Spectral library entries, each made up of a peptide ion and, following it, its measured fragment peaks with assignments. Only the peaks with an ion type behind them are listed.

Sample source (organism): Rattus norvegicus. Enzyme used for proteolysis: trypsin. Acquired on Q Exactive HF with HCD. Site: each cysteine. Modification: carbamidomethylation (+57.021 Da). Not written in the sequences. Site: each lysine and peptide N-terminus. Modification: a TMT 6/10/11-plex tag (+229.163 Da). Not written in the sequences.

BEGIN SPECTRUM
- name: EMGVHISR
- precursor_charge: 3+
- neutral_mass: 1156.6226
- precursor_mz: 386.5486
| Peak | mz | rel. int. | Annotation |
| ---: | ---: | ---: | ---: |
| 1 | 110.072 | 999 | imm H |
| 2 | 112.088 | 56 | imm R-NH3 |
| 3 | 158.093 | 57 | y(1)-NH3 |
| 4 | 175.119 | 340 | y(1) |
| 5 | 223.156 | 43 | HI-CO internal |
| 6 | 230.171 | 242 | cleaved tag |
| 7 | 251.153 | 76 | HI internal |
| 8 | 256.651 | 217 | y(4)^2+ |
| 9 | 262.152 | 192 | y(2) |
| 10 | 331.219 | 41 | a(1) |
| 11 | 359.214 | 64 | b(1) |
| 12 | 375.236 | 312 | y(3) |
| 13 | 490.255 | 69 | b(2) |
| 14 | 512.295 | 134 | y(4) |
| 15 | 547.276 | 341 | b(3) |
| 16 | 618.350 | 120 | a(4) |
| 17 | 646.345 | 195 | b(4) |
END SPECTRUM
Reliability: 0.99

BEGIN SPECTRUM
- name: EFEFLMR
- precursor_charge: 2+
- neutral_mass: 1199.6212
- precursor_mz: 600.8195
| Peak | mz | rel. int. | Annotation |
| ---: | ---: | ---: | ---: |
| 1 | 102.055 | 123 | imm E |
| 2 | 104.053 | 194 | imm M |
| 3 | 112.087 | 127 | imm R-NH3 |
| 4 | 120.081 | 610 | imm F |
| 5 | 158.092 | 141 | y(1)-NH3 |
| 6 | 175.119 | 999 | y(1) |
| 7 | 230.171 | 703 | cleaved tag |
| 8 | 289.133 | 144 | y(2)-NH3 |
| 9 | 359.211 | 127 | b(1) |
| 10 | 566.310 | 128 | y(4) |
| 11 | 635.326 | 245 | b(3) |
| 12 | 782.397 | 255 | b(4) |
| 13 | 895.480 | 197 | b(5) |
END SPECTRUM
Reliability: 0.98